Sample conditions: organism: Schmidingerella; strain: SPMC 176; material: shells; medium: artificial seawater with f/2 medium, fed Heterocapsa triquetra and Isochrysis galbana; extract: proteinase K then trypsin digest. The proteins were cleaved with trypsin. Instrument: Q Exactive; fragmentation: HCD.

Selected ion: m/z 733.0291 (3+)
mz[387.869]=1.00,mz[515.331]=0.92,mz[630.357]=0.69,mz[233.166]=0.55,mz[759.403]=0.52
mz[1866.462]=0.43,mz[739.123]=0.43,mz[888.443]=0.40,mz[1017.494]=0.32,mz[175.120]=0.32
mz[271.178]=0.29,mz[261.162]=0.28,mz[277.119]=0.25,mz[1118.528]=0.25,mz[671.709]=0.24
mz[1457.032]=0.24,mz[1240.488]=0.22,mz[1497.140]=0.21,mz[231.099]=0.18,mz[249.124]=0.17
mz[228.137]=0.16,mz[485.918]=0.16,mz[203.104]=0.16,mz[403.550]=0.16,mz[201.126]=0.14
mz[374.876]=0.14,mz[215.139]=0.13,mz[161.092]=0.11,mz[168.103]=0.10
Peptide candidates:
#1 LFEFKGEDLTEEEDGGIIR (prob. 90%)
Formula: C97H149N23O35
Monoisotopic mass: 2196.0586 Da
Mass error: +3.1 ppm
Matched intensity: 61%
Peptide ends: one end was not made by the enzyme
Annotation: y1 = 175.120 | int. TE-CO = 203.104 | int. LT = 215.139 | int. GGI = 228.137 | int. TE = 231.099 | a2 = 233.166 | int. FE-CO = 249.124 | b2 = 261.162 | y2-NH3 = 271.178 | int. FE = 277.119 | y5 = 515.331 | y6 = 630.357 | y7 = 759.403 | y8 = 888.443 | y9 = 1017.494 | y10 = 1118.528